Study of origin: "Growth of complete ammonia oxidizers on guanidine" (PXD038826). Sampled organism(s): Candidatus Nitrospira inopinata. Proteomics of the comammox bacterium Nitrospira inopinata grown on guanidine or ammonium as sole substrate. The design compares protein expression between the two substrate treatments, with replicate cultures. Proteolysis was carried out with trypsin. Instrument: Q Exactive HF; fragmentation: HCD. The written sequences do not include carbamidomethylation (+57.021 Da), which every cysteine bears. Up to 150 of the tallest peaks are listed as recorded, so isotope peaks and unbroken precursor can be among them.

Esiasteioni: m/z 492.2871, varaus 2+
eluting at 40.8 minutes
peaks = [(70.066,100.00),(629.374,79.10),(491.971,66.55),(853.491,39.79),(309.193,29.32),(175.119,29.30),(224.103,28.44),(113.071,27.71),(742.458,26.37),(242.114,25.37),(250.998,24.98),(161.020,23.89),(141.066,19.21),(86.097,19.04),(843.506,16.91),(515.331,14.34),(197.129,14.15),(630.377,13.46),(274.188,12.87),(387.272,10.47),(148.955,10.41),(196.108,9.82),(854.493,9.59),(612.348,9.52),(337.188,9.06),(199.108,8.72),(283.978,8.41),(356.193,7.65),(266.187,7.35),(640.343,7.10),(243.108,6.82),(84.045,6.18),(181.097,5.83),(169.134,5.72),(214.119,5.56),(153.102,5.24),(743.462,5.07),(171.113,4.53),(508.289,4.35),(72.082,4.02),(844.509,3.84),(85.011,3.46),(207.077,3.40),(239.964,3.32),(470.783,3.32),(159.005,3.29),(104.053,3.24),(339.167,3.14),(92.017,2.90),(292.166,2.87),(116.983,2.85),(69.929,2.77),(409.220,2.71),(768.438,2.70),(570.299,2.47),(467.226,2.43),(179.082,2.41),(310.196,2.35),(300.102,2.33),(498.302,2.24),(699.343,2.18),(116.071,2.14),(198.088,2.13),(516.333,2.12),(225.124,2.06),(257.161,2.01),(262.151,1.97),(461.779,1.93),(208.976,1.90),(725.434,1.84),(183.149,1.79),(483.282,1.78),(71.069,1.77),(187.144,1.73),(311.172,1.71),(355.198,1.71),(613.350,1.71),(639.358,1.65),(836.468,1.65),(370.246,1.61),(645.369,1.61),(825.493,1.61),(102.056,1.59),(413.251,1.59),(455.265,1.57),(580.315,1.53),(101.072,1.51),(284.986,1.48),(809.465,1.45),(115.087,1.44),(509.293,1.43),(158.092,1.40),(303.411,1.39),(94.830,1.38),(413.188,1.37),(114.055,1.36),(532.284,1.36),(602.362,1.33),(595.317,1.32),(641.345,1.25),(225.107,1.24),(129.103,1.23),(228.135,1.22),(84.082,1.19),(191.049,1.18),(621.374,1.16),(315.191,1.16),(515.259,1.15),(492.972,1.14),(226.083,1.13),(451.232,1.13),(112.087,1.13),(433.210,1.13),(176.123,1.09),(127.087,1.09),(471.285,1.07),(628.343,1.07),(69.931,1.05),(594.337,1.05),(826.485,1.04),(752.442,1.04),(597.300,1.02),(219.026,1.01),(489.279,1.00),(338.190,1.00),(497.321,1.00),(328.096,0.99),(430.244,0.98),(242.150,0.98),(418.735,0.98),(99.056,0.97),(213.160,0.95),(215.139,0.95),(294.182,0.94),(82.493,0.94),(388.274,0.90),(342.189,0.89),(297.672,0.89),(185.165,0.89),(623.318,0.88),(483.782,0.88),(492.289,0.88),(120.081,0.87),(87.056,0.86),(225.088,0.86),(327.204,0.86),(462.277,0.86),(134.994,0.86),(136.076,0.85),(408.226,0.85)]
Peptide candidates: {"(carb)-PTINQLVR": 0.85}
PTMs: carbamylation on the N-terminus | Formula: C42H74N14O13 | Intensity explained: 58% | Bonds covered: 7 of 7 | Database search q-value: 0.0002 | From protein: Small ribosomal subunit protein uS12 (rpsL, A0A0S4KW97) | Residues: 2-9 | Organism: Candidatus Nitrospira | Precursor neutral mass: 982.560 Da | Order not shown by the fragments: none
Fragment ions: 70.066 = Imm-P | 71.069 = Imm-P M+1 | 72.082 = Imm-V | 84.045 = Imm-Q-17 | 86.097 = Imm-L/I | 87.056 = Imm-N | 101.072 = Imm-Q | 112.087 = Imm-R-17 | 113.071 = a1 | 141.066 = b1 | 158.092 = y1-17 | 175.119 = y1 | 176.123 = y1 M+1 | 185.165 = internal LV-28 | 187.144 = internal TI-28 | 197.129 = internal TI-18 | 213.160 = internal LV | 214.119 = a2 | 215.139 = internal TI | 224.103 = b2-18 | 225.107 = b2-18 M+1 | 228.135 = internal IN | 242.114 = b2 | 242.150 = internal QL | 243.108 = internal NQ | 257.161 = y2-17 | 274.188 = y2 | 315.191 = y5^2 | 327.204 = a3 | 337.188 = b3-18 | 338.190 = b3-18 M+1 | 355.198 = b3 | 356.193 = internal INQ | 370.246 = y3-17 | 387.272 = y3 | 388.274 = y3 M+1 | 413.251 = y7-18^2 | 451.232 = b4-18 | 455.265 = internal NQLV | 483.282 = parent-18^2 | 483.782 = parent-18^2 M+1 | 492.289 = parent^2 | 497.321 = y4-18 | 498.302 = y4-17 | 515.331 = y4 | 516.333 = y4 M+1 | 597.300 = b5 | 612.348 = y5-17 | 613.350 = y5-17 M+1 | 629.374 = y5 | 630.377 = y5 M+1 | 725.434 = y6-17 | 742.458 = y6 | 743.462 = y6 M+1 | 825.493 = y7-18 | 826.485 = y7-17 | 843.506 = y7 | 844.509 = y7 M+1